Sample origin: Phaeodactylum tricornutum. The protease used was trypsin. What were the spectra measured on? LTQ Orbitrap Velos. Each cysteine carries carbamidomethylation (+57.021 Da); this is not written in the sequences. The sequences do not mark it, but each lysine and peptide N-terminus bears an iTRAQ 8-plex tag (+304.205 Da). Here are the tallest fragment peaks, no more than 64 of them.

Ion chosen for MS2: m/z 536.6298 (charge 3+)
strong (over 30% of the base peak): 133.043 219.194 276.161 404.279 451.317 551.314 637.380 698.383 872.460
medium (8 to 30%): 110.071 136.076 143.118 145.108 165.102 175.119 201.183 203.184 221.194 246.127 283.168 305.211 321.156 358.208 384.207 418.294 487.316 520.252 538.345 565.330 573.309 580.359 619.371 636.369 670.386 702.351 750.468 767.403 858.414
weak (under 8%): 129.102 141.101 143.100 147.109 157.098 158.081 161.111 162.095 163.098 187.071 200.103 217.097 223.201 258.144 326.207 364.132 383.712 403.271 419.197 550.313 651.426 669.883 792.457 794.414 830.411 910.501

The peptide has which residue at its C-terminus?
K = lysine.

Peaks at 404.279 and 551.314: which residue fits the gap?
The difference is 147.035, which corresponds to methionine (M) with oxidation, residue mass 147.035.

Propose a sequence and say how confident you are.
VM(+15.99)FCIGEK
Probability: 99%
Competing matches: -

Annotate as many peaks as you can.
637.380 y3+, 551.314 b2+, 451.317 y1+, 404.279 b1+, 698.383 b3+, 133.043 Imm-C(cam), 750.468 y4+, 858.414 b4+, 305.211 whole tag, 580.359 y2+, 670.386 a3+, 619.371 y3-H2O+, 487.316 b2-CH4SO+, 794.414 b4-CH4SO+, 910.501 y5+, 187.071 internal GE

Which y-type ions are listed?
y1, y2, y3, y4 and y5.

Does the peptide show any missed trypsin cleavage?
Zero missed sites.